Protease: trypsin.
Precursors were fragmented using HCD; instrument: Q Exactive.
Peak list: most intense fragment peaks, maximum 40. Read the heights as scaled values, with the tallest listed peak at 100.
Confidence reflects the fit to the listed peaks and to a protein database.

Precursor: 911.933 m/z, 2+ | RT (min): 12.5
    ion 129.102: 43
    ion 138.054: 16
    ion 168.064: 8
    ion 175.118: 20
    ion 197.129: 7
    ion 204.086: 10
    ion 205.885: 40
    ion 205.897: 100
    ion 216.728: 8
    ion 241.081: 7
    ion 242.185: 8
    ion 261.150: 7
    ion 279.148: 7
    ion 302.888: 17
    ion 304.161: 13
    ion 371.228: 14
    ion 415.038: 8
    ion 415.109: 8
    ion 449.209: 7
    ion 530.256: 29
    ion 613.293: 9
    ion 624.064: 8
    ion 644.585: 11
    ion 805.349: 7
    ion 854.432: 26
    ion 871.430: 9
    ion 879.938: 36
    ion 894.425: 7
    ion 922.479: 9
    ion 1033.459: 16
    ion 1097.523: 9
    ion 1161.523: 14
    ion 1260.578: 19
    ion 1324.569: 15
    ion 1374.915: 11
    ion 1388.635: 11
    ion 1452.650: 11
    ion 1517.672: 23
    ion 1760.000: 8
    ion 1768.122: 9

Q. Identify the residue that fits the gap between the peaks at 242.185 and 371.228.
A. Gap 129.043: glutamate (E), residue mass 129.043.

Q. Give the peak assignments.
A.
175.118	y1 +R
304.161	y2 +E
530.256	y4 +PE
805.349	y6 +QM[+15.9949]
1033.459	y8 +DL
1161.523	y9 +Q
1324.569	y10 +Y
1452.650	y11 +Q
242.185	b2 +LK
371.228	b3 +E
613.293	y5-64
854.432	y7-64
1097.523	y9-64
1260.578	y10-64
1388.635	y11-64
879.938	precursor-64^2

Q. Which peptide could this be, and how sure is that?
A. LKEQYQDLQM[+15.9949]PEER (prob. 98%)

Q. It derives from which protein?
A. Plakophilin-2 (Pkp2, Q9CQ73), residues 569 to 582.